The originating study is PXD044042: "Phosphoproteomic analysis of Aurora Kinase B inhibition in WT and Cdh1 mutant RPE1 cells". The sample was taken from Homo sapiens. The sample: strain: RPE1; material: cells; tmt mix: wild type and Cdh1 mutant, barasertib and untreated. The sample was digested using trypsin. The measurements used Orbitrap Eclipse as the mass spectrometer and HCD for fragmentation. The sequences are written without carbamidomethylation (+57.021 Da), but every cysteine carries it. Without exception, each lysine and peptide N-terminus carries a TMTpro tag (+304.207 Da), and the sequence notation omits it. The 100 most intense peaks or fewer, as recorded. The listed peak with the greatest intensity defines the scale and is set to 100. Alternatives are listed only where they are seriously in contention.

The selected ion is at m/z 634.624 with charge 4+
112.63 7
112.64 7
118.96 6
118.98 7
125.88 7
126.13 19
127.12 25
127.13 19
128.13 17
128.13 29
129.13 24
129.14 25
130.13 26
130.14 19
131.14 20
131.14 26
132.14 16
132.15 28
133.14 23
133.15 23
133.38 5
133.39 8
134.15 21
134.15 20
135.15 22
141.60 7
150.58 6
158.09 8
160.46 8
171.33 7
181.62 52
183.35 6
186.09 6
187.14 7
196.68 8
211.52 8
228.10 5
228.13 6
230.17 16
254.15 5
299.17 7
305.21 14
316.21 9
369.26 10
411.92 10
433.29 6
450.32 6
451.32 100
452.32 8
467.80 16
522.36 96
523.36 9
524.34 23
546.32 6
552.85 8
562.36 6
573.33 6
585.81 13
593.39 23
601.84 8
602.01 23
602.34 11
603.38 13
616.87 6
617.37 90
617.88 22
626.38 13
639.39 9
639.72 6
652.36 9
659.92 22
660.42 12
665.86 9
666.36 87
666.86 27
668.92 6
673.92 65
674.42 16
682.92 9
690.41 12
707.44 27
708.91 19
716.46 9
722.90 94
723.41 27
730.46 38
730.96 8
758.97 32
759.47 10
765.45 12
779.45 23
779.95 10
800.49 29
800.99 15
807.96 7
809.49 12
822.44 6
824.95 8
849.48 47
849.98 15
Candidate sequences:
1. KQS(ph)LGELIGTLNAAK: 0.99
Modified residues: phosphorylation on S3; Source protein: Triosephosphate isomerase (TPI1, P60174); Location: 19-33; Species: Homo sapiens
Fragment annotation:
y1 451.32
y2 522.36
y3 593.39
y4 707.44
b1 2+ 369.26
b2 2+ 433.29
b4 2+ 573.33
b5 2+ 601.84
b6 2+ 666.36
b7 2+ 722.90
b8 2+ 779.45
b9 2+ 807.96
y4-NH3 690.41
b3-H3PO4 2+ 467.80
b4-H3PO4 2+ 524.34
b5-H3PO4 2+ 552.85
b6-H3PO4 2+ 617.37
b7-H3PO4 2+ 673.92
b8-H3PO4 2+ 730.46
b9-H3PO4 2+ 758.97
b10-H3PO4 2+ 809.49
b10-H2O 2+ 849.48
int NA-CO 158.09
int NA 186.09
int LN 228.13
int LNA 299.17
whole tag 305.21
reporter ion 126.13
reporter ion 127.12
reporter ion 127.13
reporter ion 128.13
reporter ion 128.13
reporter ion 129.13
reporter ion 129.14
reporter ion 130.13
reporter ion 130.14
reporter ion 131.14
reporter ion 131.14
reporter ion 132.14
reporter ion 132.15
reporter ion 133.14
reporter ion 133.15
reporter ion 134.15
reporter ion 134.15
reporter ion 135.15
y1 M+1 452.32
y2 M+1 523.36
b5 2+ M+1 602.34
b6-H3PO4 2+ M+1 617.88
b6 2+ M+1 666.86
b7-H3PO4 2+ M+1 674.42
b7 2+ M+1 723.41
b8-H3PO4 2+ M+1 730.96
b9-H3PO4 2+ M+1 759.47
b8 2+ M+1 779.95
b10-H2O 2+ M+1 849.98